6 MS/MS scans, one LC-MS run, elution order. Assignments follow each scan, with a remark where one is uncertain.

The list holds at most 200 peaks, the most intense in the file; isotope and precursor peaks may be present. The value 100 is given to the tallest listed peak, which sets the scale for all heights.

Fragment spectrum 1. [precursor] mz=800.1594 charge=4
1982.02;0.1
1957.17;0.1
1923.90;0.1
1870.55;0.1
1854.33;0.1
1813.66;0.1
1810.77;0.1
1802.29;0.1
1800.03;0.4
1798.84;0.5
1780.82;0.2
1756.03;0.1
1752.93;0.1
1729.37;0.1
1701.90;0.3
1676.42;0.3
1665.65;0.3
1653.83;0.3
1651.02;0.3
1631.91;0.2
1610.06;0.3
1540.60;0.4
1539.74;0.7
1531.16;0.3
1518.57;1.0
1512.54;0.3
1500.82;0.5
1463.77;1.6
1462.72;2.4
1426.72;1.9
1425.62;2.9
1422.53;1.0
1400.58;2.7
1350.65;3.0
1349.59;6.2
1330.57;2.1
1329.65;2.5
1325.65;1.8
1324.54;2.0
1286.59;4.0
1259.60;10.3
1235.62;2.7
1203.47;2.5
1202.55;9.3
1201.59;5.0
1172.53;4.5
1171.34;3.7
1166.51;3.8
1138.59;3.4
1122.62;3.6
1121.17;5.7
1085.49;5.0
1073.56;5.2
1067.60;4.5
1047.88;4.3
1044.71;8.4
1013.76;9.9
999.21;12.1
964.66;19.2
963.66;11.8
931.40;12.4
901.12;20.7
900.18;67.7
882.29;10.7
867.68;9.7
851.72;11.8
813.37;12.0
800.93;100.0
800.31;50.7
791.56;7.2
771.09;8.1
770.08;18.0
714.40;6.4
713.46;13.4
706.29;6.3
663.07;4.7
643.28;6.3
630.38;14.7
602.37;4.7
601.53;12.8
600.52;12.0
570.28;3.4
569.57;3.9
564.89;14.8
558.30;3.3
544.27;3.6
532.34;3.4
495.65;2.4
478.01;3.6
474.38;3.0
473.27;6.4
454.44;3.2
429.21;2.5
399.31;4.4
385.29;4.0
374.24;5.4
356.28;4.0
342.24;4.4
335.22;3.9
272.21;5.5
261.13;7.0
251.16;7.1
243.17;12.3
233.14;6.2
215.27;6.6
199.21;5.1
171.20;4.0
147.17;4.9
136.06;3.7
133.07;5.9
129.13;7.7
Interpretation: no peptide assigned

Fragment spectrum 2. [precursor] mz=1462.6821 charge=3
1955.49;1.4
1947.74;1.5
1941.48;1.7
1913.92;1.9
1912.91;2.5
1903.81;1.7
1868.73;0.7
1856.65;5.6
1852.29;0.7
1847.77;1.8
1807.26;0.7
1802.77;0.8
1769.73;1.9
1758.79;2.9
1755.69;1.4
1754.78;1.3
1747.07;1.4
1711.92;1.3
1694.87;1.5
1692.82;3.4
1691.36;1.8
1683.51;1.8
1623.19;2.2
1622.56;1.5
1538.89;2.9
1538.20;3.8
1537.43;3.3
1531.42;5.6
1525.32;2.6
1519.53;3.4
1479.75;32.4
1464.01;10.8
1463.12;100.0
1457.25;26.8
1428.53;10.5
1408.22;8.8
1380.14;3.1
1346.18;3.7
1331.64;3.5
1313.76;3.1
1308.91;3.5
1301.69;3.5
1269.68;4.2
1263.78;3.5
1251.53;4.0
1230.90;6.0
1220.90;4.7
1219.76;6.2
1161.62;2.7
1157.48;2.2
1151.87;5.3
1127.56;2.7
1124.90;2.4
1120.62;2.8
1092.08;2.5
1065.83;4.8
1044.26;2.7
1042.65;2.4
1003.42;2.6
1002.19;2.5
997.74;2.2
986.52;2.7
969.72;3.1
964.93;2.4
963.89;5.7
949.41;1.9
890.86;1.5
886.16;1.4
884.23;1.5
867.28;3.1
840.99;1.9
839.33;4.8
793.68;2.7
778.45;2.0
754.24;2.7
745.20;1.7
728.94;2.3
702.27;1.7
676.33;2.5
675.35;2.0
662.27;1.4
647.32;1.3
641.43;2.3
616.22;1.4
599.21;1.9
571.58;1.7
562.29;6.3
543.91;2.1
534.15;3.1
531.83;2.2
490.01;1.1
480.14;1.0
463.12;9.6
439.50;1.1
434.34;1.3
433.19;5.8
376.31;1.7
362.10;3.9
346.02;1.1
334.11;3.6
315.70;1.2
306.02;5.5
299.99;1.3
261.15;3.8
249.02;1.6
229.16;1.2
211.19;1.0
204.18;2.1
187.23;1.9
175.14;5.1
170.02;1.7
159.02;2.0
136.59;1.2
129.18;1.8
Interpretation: FWEVISDEHGIDPTGTYHGDSDLQ[Deamidated]LDRISVYYNEATGGK (low, 50%)
Fragment annotation: imm. W at 159.02, y2 at 204.18, y3 at 261.15, a2 at 306.02, b2 at 334.11, y4 at 362.10, y5 at 433.19, y5 13C at 434.34, b3 at 463.12, a4 at 534.15, a5 at 647.32, b5 at 675.35, y7 at 676.33, y8 at 839.33, y19++ at 1065.83, y31+++ at 1127.56, y21++ at 1151.87, y36+++ at 1308.91, b11 at 1313.76, b12 at 1428.53, y27++ at 1479.75, y28++ at 1537.43, b30++ at 1692.82, y34++ at 1856.65, b17 at 1947.74

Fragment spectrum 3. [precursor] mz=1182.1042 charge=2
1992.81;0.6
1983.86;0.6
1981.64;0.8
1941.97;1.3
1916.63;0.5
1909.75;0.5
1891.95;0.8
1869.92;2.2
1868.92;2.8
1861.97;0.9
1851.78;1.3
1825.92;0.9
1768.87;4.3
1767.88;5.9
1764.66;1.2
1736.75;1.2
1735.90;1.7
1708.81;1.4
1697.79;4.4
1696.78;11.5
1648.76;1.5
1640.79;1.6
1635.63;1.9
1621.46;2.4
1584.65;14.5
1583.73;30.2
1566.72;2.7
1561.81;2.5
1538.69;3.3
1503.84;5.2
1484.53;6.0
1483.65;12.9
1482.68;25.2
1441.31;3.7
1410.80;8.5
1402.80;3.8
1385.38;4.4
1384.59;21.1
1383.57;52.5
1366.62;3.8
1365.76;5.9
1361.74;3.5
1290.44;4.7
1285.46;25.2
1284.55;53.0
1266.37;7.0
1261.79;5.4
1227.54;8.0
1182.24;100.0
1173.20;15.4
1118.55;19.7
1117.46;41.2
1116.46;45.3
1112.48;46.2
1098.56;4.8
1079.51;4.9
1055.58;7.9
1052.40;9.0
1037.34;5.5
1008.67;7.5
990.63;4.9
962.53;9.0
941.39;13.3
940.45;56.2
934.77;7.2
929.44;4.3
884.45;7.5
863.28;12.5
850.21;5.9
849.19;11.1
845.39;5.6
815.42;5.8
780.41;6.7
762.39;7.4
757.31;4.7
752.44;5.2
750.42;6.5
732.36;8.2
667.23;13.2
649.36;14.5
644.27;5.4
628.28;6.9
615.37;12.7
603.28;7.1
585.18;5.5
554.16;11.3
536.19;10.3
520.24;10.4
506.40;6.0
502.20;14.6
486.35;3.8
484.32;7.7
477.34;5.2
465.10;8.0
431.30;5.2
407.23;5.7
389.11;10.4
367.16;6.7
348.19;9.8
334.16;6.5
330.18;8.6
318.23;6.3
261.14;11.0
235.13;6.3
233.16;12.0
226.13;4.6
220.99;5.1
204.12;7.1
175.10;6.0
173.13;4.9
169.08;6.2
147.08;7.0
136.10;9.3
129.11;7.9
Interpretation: IFSFTALTVVGDGN[Deamidated]GRVGFGYGK (fairly high, 90%)
Precursor error: -0.8 ppm
Intensity explained: 57%
Fragment annotation: y1-H2O at 129.11, imm. Y at 136.10, y1 at 147.08, y2 at 204.12, a2 at 233.16, b2 at 261.14, b3-H2O at 330.18, b3 at 348.19, y3 at 367.16, y4-NH3 at 407.23, b4-H2O at 477.34, y5-NH3 at 554.16, y6 at 628.28, b6-H2O at 649.36, b6 at 667.23, a7 at 752.44, b7-H2O at 762.39, b7 at 780.41, y18++ at 884.45, y9 at 940.45, y9 13C at 941.39, b9-H2O at 962.53, y20++ at 1008.67, y10 at 1055.58, b10 at 1079.51, y11 at 1112.48, y22-H2O++ at 1116.46, prec-H2O++ at 1173.20, y12 at 1227.54, y13 at 1284.55, y13 13C at 1285.46, y14 at 1383.57, y14 13C at 1384.59, y15 at 1482.68, y15 13C at 1483.65, y16-NH3 at 1566.72, y16 at 1583.73, y16 13C at 1584.65, y17 at 1696.78, y17 13C at 1697.79, b17 at 1735.90, b17 13C at 1736.75, y18 at 1767.88, y18 13C at 1768.87, y19-NH3 at 1851.78, y19 at 1868.92, y19 13C at 1869.92

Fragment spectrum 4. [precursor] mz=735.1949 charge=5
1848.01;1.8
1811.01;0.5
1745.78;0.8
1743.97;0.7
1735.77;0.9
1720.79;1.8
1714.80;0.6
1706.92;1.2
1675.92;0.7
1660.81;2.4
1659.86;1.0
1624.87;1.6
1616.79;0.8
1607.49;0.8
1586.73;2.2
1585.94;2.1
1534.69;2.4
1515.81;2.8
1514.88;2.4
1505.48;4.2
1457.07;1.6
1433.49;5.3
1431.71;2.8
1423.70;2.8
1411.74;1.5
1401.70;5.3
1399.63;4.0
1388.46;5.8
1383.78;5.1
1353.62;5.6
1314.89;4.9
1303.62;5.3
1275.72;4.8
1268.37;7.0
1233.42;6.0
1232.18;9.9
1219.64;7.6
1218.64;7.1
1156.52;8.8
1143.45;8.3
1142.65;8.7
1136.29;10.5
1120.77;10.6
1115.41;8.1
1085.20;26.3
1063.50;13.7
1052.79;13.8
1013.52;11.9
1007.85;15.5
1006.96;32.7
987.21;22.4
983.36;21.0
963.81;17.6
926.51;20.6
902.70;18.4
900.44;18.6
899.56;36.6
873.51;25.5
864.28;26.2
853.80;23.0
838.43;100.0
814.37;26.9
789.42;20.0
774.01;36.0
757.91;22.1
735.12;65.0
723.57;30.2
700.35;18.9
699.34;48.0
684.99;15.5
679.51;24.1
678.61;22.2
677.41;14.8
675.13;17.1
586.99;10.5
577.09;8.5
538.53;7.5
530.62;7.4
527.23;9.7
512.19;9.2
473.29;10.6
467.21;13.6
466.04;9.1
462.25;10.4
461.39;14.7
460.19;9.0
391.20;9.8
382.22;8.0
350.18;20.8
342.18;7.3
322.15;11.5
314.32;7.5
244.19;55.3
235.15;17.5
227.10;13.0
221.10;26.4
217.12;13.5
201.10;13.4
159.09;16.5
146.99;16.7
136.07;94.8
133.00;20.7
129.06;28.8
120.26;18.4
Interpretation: YGTPPHAGLAFGLDRLTMLLTGTDNIRDVIAFPK picked at isotope +1 (high, 98%)
Intensity explained: 38%
Fragment annotation: imm. F at 120.26, y1-H2O at 129.06, imm. Y at 136.07, y1 at 146.99, b2 at 221.10, y2-NH3 at 227.10, y2 at 244.19, b3 at 322.15, y3 at 391.20, y8++ at 473.29, y10++ at 586.99, b14++ at 699.34, y13++ at 723.57, y14++ at 774.01, y7 at 789.42, y25+++ at 926.51, y27+++ at 983.36, b19++ or y28+++ at 1006.96, y29+++ at 1052.79, b20++ at 1063.50, y30+++ at 1085.20, y24++ at 1353.62, y15 at 1659.86

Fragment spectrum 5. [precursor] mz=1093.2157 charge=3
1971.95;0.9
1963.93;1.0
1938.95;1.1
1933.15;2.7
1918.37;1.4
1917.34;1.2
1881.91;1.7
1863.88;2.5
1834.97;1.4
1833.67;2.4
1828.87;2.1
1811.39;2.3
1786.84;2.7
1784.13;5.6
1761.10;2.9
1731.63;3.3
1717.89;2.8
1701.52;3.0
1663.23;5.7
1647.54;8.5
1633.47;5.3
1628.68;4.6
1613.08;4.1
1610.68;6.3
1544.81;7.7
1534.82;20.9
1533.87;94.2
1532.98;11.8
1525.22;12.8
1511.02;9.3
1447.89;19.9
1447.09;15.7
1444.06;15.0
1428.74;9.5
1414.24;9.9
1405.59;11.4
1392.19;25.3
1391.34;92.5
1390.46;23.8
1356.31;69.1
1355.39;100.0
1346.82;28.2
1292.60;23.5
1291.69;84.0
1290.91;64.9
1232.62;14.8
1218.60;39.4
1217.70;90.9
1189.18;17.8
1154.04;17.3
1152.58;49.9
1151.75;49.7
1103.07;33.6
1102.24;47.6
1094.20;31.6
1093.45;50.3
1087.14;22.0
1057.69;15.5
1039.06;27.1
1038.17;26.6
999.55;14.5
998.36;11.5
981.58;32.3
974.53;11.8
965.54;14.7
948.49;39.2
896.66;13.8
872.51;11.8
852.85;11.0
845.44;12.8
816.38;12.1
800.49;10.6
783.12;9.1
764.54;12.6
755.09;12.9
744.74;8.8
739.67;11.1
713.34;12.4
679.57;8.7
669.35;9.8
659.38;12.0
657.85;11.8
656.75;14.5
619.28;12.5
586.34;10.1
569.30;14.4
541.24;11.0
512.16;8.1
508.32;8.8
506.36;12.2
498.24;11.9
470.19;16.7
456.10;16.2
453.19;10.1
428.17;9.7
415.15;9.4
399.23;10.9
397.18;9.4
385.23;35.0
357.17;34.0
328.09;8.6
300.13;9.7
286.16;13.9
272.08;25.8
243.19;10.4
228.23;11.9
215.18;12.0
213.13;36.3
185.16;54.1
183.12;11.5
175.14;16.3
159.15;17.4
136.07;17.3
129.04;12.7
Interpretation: IVGDLAQFMVQNGLSRAEAEAQ[Deamidated]AEELSFPR (fairly high, 90%)
Precursor error: +5.1 ppm
Intensity explained: 33%
Fragment annotation: y1 at 175.14, a2 at 185.16, b2 at 213.13, y2 at 272.08, b4 at 385.23, b5 at 498.24, y4 at 506.36, b6 at 569.30, y5 at 619.28, a7 at 669.35, y13++ at 739.67, y15++ at 852.85, y16++ at 896.66, y8 at 948.49, b18++ at 965.54, y18++ at 981.58, y20++ at 1102.24, y21++ at 1151.75, y22++ at 1217.70, y23++ at 1290.91, y24++ at 1355.39, y26++ at 1447.09

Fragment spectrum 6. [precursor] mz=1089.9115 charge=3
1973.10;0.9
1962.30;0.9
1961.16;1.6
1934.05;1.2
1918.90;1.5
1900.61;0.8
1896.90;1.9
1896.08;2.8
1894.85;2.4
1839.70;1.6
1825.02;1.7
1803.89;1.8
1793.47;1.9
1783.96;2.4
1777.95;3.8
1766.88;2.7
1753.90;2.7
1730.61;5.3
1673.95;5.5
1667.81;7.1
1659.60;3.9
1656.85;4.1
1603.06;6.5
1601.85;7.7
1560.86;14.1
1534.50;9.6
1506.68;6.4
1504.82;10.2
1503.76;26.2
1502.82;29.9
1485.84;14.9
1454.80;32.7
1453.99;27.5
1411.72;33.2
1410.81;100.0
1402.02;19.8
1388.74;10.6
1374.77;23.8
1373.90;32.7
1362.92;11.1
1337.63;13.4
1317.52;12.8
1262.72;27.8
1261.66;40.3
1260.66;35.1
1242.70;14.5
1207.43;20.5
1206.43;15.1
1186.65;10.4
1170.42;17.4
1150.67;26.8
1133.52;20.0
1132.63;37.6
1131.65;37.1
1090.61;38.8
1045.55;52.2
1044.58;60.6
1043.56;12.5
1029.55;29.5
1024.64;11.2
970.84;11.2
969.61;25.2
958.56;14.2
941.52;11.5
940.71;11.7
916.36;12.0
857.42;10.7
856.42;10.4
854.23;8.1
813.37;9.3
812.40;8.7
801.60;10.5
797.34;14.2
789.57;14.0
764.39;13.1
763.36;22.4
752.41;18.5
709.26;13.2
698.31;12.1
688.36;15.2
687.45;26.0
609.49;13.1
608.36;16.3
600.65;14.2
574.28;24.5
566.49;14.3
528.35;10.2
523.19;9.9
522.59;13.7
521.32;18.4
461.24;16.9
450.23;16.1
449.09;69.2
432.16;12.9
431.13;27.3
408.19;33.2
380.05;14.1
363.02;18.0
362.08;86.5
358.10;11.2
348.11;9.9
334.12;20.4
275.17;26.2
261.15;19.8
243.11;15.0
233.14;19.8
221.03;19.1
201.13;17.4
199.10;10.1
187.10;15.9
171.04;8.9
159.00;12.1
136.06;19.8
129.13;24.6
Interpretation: [Formyl]-GYLSPYFINKPETGAVELESPFILLADKK (fairly high, 85%)
Precursor error: +0.4 ppm
Intensity explained: 42%
Fragment annotation: imm. Y at 136.06, a2 at 221.03, y2 at 275.17, a3 at 334.12, b3 at 362.08, b3 13C at 363.02, b4-H2O at 431.13, b4 at 449.09, b4 13C at 450.23, y4 at 461.24, y10++ at 566.49, y5 at 574.28, y6 at 687.45, y6 13C at 688.36, b6 at 709.26, b14-H2O++ at 789.57, y14++ at 801.60, b7 or y16-H2O++ at 856.42, y17++ at 916.36, y25+++ at 940.71, y26+++ or b8 at 969.61, y19++ at 1029.55, y9 at 1044.58, y10 at 1131.65, y11-H2O at 1242.70, y11 at 1260.66, y12 at 1373.90, y12 13C at 1374.77, y26++ at 1453.99, y13-NH3 at 1485.84, y13 at 1502.82, y13 13C at 1503.76, y14 at 1601.85, b17 at 1894.85

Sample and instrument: Digestion: trypsin. The peptide ions were fragmented by HCD; the mass spectrometer was Orbitrap Fusion. Low-resolution MS/MS; allow 0.5 m/z on fragment masses.